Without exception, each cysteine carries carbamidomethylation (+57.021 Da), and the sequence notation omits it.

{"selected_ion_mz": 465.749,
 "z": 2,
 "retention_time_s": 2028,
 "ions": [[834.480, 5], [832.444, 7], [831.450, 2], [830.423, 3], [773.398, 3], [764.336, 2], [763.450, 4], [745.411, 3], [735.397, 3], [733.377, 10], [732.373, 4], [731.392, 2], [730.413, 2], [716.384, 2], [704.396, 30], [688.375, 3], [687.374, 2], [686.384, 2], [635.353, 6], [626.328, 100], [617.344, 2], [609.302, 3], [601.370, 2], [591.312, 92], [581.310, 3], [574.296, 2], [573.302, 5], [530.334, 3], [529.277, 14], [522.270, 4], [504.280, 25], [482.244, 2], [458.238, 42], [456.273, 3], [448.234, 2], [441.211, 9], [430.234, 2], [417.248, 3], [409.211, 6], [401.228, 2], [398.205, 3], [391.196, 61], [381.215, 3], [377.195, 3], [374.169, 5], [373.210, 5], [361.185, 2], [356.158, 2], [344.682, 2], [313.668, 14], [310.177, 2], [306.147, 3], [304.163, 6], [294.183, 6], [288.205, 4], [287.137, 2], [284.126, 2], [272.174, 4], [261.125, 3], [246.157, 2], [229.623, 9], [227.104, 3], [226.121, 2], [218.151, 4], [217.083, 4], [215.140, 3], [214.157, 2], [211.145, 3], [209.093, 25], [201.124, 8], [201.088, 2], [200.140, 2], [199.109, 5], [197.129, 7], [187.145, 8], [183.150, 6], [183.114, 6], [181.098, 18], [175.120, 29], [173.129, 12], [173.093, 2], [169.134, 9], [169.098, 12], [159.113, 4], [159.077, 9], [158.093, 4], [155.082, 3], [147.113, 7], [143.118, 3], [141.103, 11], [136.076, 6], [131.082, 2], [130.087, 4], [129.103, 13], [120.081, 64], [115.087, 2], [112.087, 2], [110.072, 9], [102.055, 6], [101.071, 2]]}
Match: EPISISER, secure
Mods: none
Chemical formula: C39H67N11O15
Theoretical neutral mass: 929.4818 Da
Explained intensity: 35%
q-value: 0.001
Source protein: Carbonic anhydrase (CA7, A0A6J2F7P3)
Protein positions: 216-223
Marked peaks: y5 at 591.312 | y3 at 391.196 | y6 at 704.396 | y1 at 175.120 | b2-18 at 209.093 | y4 at 504.280 | y2 at 304.163 | a1 at 102.055 | b4-18 at 409.211 | a2 at 199.109 | y5-18 at 573.302 | y3-17 at 374.169 | y1-17 at 158.093 | b2 at 227.104 | y6-17 at 687.374 | y7^2 at 401.228 | y2-17 at 287.137 | y6-18 at 686.384 | imm. R-17 at 112.087
Probably mixed in: TGFPAPGER (2+), giving b2 at 159.077 | b3 at 306.147 | y3 at 361.185 | y4 at 458.238 | y5 at 529.277 | y6 at 626.328 | y7 at 773.398 | y8 at 830.423

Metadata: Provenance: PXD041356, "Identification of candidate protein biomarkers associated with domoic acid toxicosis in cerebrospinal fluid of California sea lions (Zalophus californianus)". Taxon: Zalophus californianus. Proteomics of cerebrospinal fluid from stranded California sea lions to find candidate biomarkers of domoic acid toxicosis. Animals were grouped as acute toxicosis (n=8), chronic toxicosis (n=19) or no toxicosis (n=13), with 40 post-mortem CSF samples analysed label-free. The sample: material: cerebrospinal fluid; setting: stranded animals in rehabilitation, collected post-mortem. Enzyme: trypsin. For these measurements the instrument was Orbitrap Fusion Lumos.